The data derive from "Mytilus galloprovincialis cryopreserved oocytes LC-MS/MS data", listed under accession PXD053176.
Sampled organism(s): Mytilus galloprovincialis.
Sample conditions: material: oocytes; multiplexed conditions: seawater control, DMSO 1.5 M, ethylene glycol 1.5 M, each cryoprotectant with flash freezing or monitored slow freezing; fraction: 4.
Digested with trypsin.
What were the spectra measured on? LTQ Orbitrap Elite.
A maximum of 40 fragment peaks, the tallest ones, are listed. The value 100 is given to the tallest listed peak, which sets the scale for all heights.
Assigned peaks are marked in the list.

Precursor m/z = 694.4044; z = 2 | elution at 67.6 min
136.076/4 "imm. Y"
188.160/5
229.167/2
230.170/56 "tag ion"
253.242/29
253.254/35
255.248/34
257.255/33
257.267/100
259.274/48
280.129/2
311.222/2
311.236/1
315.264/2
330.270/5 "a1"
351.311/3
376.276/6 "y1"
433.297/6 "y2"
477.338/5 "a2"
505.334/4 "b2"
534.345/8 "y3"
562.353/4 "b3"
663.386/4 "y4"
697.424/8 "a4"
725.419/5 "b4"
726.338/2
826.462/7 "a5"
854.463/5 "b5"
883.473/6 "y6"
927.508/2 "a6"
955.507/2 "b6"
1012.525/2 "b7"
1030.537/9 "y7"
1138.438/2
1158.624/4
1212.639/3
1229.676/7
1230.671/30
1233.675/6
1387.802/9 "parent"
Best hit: K[TMT6plex]FGYETGK[TMT6plex]
Assignment confidence: 0.65
Could also be: [TMT6plex]-KFGYETGK[TMT6plex], probability 0.30
Too few site-determining ions to place the modification firmly.